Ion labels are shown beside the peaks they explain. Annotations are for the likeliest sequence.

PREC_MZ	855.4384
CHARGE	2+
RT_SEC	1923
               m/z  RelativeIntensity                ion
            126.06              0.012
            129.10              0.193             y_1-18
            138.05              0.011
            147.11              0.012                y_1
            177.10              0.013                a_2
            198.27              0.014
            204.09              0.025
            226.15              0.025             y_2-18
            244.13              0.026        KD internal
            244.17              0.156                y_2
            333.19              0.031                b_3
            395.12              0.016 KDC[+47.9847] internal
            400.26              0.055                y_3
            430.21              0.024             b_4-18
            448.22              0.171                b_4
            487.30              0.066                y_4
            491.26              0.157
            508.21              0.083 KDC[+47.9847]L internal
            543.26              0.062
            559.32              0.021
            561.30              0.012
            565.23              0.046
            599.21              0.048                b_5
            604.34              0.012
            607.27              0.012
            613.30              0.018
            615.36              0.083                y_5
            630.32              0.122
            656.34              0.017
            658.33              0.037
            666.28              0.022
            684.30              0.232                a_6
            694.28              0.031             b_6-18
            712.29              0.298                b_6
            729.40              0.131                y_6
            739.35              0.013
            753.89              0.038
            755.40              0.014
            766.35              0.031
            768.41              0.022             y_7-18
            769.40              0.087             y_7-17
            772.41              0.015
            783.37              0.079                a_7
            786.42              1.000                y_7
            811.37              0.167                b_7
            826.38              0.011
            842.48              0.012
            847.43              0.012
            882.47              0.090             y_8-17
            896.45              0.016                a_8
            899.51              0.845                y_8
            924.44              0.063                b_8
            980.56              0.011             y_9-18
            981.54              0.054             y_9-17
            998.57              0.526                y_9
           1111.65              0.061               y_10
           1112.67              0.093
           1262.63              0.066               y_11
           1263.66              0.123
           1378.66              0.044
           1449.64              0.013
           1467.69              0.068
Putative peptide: GFKDC[+47.9847]LVIGNQSRPK
Match probability: 0.90
Share of listed intensity explained: 81%
Backbone bonds with an ion: 12 of 14
Species: Sordaria macrospora
Order not fixed by the main ion series: G1-K3

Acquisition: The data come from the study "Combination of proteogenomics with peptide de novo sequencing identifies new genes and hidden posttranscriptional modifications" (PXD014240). Derived from Sordaria macrospora. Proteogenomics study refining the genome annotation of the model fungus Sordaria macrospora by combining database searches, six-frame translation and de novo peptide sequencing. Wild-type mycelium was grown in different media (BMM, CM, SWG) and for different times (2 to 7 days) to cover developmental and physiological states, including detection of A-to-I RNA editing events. Experimental condition: strain: R19027 (wild type); genotype: wild type; genome: PRJNA391581; material: mycelium; time: 7 days; medium: BMM liquid medium; method: trypsin digestion, pH 8. Protease for the digest: trypsin.